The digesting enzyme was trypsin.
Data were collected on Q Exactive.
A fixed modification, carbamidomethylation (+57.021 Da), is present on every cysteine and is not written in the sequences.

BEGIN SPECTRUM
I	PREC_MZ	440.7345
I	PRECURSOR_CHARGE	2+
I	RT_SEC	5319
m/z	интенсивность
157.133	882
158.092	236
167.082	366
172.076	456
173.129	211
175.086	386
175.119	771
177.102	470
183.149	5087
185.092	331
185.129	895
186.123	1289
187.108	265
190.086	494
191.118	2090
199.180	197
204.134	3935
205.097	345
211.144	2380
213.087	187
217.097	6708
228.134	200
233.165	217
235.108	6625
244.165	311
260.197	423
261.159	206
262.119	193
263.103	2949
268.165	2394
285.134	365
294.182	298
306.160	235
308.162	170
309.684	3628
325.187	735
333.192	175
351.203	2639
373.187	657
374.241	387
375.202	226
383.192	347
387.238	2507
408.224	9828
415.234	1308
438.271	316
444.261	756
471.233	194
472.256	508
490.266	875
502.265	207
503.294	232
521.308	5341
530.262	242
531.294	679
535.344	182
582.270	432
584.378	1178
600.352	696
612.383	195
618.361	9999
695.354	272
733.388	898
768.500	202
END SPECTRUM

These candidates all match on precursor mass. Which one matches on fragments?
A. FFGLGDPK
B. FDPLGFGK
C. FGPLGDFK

It's B: FDPLGFGK.

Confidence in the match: 99%
Annotation: 204.13 y2 | 351.20 y3 | 408.22 y4 | 521.31 y5 | 261.16 y5²⁺ | 618.36 y6 | 309.68 y6²⁺ | 733.39 y7 | 263.10 b2 | 530.26 b5 | 186.12 y2-H2O | 187.11 y2-NH3 | 333.19 y3-H2O | 235.11 a2 | 502.27 a5 | 177.10 internal-GF-CO | 183.15 internal-PL-CO | 185.09 internal-DP-CO | 205.10 internal-GF | 211.14 internal-PL | 213.09 internal-DP | 262.12 internal-GFG | 268.17 internal-PLG | 375.20 internal-LGFG | 383.19 internal-DPLG | 415.23 internal-PLGF | 472.26 internal-PLGFG